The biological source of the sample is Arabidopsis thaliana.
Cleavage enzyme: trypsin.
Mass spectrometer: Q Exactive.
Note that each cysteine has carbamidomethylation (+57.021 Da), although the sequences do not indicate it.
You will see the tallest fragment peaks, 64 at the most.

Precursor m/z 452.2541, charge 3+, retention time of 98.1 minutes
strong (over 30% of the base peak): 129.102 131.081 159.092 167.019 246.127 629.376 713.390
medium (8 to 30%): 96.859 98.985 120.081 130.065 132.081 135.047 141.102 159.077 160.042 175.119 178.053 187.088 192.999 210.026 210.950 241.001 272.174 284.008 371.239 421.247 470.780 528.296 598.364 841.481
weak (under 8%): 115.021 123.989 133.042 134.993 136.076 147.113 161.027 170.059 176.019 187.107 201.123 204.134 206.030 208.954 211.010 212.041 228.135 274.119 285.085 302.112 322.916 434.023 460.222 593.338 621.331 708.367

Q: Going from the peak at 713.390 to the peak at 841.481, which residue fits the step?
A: The match is lysine (K): gap 128.091, residue mass 128.095.

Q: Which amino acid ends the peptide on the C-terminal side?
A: Arginine, symbol R.

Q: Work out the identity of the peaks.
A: 175.12 y1, 371.24 y3, 598.36 y5, 713.39 y6, 841.48 y7, 421.25 y7^2+, 470.78 y8^2+, 528.30 y9^2+, 621.33 y10^2+, 272.17 a2, 159.09 Imm-W

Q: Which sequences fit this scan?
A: {"LWDVKDNLPVR": "99%"}

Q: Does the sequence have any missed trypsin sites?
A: After K5; 1 in total.

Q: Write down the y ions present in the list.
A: y1, y3, y5, y6, y7, y8, y9 and y10.

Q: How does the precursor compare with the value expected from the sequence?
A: Calculation gives m/z 452.2541, hence an error of 0.0 ppm.